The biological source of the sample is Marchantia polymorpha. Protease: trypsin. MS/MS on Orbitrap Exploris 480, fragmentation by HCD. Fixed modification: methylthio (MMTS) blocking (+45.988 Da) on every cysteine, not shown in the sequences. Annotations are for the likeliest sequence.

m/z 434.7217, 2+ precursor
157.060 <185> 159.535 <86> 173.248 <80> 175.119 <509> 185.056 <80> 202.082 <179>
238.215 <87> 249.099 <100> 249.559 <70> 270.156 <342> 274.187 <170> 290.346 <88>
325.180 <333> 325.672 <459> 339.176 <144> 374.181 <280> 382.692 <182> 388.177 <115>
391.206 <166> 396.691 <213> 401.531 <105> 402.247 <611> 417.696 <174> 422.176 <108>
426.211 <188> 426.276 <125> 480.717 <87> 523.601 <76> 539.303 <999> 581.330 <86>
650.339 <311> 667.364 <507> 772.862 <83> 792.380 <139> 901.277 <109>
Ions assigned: 175.119 [y1] | 185.056 [b2-NH3] | 202.082 [b2] | 270.156 [y4^2] | 274.187 [y2] | 325.672 [y5-NH3^2] | 382.692 [y6-NH3^2] | 391.206 [y6^2] | 402.247 [y3] | 426.211 [parent-NH3^2] | 539.303 [y4] | 650.339 [y5-NH3] | 667.364 [y5]
Best candidate: SNQHQVR, probability 99%
Modified residues: none
Formula: C34H57N15O12
Monoisotopic mass: 867.4311 Da
Precursor mass error: -2.6 ppm
Cleavages seen: 6 of 6
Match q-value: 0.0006
Taxon: Marchantia polymorpha
Measured neutral mass: 867.429 Da
Termini: one end was not made by the enzyme
Order taken from the database: none